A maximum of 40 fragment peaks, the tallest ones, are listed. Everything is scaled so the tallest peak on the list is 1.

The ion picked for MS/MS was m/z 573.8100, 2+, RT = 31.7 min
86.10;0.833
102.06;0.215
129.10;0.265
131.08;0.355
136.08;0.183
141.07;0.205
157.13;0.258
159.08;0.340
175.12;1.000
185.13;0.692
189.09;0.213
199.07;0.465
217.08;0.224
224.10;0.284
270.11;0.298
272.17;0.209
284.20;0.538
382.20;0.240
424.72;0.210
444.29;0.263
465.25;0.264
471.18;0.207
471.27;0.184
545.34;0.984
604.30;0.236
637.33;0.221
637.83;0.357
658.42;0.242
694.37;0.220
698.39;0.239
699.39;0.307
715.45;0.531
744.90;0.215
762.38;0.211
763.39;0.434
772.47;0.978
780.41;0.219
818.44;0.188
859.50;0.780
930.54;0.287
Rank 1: ESASGGITAVVR, high
Modifications: none
Calculated monoisotopic mass: 1145.6041 Da
Error: +1.2 ppm
Matched intensity: 58%
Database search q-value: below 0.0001
From protein: histidine kinase (FRAAL1148, Q0RRK7)
Position in protein: 669-680
Observed mass: 1145.605 Da
Stretches of unproven order: E1-S2, A9-V11
Peaks accounted for: {"175.12": "y(1)", "444.29": "y(4)", "545.34": "y(5)", "658.42": "y(6)", "715.45": "y(7)", "772.47": "y(8)", "859.50": "y(9)", "930.54": "y(10)", "217.08": "b(2)", "199.07": "b(2)-18", "270.11": "b(3)-18", "471.18": "b(6)-18", "102.06": "a(1)", "189.09": "a(2)", "131.08": "int SA-28", "141.07": "int SA-18", "159.08": "int SA", "86.10": "immonium L/I"}

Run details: Organism: Frankia alni ACN14a. The sample was digested using trypsin. Instrument used: Q Exactive.